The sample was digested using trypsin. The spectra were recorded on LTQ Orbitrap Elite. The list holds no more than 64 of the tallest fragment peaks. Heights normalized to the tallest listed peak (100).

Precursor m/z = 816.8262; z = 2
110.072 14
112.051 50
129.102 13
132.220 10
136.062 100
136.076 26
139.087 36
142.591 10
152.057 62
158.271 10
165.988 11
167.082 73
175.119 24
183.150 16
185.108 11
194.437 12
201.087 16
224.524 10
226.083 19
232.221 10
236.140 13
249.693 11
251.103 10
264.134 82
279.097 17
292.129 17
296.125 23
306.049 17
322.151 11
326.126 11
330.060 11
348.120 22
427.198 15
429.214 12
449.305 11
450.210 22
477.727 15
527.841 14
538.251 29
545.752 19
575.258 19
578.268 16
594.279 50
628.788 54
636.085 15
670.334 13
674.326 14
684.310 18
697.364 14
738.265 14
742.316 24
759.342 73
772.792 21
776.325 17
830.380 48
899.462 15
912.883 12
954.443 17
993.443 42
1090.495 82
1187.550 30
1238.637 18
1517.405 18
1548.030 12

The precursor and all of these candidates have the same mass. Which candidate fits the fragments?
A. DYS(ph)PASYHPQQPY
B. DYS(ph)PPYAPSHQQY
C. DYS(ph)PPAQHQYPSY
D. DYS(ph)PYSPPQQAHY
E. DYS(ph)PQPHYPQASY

B, i.e. DYS(ph)PPYAPSHQQY.

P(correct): 99%
Fragment matches: 110.072 immonium H, 136.076 immonium Y, 251.103 a2, 279.097 b2, 292.129 y2-H2O, 322.151 internal PSH, 348.120 b3-H3PO4, 429.214 internal PPYA, 450.210 internal PSHQ, 545.752 y9++, 575.258 y4, 578.268 internal PSHQQ, 594.279 y10++, 628.788 y11-H3PO4++, 742.316 y6-NH3, 759.342 y6, 776.325 b7-H3PO4, 830.380 y7, 993.443 y8, 1090.495 y9, 1187.550 y10